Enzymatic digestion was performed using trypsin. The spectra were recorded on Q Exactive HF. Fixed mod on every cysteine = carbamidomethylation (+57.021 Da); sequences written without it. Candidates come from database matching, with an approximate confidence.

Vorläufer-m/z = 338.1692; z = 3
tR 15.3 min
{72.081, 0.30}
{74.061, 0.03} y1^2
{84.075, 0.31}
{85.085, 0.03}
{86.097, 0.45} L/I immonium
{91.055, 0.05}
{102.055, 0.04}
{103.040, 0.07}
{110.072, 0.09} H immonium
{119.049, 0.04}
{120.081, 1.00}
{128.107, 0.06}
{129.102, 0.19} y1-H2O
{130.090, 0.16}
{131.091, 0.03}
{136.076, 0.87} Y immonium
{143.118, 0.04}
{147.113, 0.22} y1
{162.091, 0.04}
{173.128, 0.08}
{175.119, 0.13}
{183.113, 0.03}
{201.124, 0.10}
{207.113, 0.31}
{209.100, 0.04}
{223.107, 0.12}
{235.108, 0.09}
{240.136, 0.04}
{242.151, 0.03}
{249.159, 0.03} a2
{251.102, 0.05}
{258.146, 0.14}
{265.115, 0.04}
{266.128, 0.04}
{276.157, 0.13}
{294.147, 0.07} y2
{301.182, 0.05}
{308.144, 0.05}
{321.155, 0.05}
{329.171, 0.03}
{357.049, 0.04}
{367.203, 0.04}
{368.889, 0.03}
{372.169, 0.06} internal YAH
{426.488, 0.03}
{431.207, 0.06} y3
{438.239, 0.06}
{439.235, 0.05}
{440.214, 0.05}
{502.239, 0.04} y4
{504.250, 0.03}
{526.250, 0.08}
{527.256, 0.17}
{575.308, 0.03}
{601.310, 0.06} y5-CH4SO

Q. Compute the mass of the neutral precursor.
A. Taking the proton mass 1.00728 off the m/z and then multiplying by 3 gives 1011.486 Da.

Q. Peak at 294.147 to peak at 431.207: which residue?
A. Peak-to-peak difference 137.060; matches histidine (H), residue mass 137.059.

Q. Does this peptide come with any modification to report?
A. Yep: oxidation on M7.

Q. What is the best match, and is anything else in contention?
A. LYAYAHM(+15.99)K (90%)